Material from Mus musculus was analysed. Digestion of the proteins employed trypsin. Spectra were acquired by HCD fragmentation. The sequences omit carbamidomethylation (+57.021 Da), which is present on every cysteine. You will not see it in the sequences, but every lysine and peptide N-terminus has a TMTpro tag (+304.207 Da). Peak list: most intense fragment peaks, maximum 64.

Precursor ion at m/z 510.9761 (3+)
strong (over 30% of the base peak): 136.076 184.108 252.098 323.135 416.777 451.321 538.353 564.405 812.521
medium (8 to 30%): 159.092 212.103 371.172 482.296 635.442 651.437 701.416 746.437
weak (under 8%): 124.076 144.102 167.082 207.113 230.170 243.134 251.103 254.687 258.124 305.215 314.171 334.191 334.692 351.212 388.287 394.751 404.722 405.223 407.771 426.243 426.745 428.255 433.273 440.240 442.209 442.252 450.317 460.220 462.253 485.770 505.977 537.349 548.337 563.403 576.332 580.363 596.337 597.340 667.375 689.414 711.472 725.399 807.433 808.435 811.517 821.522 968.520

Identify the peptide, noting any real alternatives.
QYAGTAALK - high

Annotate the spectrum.
451.321: y1 +K; 564.405: y2 +L; 635.442: y3 +A; 433.273: b1 +Q; 596.337: b2 +Y; 667.375: b3 +A; 807.433: b5-H2O; 136.076: Y immonium; 305.215: tag ion

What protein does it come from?
Phosphatidylinositide phosphatase SAC2 (Inpp5f, Q8CDA1), residues 515 to 523.

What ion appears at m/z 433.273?
m/z 433.273, ion b1, the first residue (Q), charge 1+.

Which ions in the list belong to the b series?
b1, b2 and b3.